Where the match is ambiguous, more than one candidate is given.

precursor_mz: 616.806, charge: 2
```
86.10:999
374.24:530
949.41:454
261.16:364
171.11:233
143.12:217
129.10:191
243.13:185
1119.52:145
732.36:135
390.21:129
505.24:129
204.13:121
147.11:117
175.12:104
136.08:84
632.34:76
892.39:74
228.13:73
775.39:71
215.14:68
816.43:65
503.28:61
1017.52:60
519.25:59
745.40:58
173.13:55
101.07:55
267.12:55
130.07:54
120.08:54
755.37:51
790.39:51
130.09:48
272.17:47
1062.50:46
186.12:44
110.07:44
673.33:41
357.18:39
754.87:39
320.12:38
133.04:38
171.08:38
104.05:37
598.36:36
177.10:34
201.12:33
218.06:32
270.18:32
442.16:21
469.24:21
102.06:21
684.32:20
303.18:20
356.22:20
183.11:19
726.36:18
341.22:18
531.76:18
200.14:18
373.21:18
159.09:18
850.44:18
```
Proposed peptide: IGIGC[Carbamidomethyl]NLDSQR (confidence 99%)
Modifications: carbamidomethylation on C5; Bonds covered: 9 of 10; Protein's organism: Homo sapiens; Precursor neutral mass: 1231.597 Da
Fragment matches: 86.10 immonium L/I | 101.07 immonium Q | 133.04 immonium C(cam) | 143.12 a2 | 171.11 b2 | 175.12 y1 | 200.14 NL-CO internal | 218.06 GC[Carbamidomethyl] internal | 228.13 NL internal | 303.18 y2 | 341.22 b4 | 390.21 y3 | 505.24 y4 | 531.76 y9++ | 732.36 y6 | 892.39 y7 | 949.41 y8 | 1062.50 y9 | 1119.52 y10

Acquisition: The analysed material came from Homo sapiens. For these spectra the fragmentation method was HCD.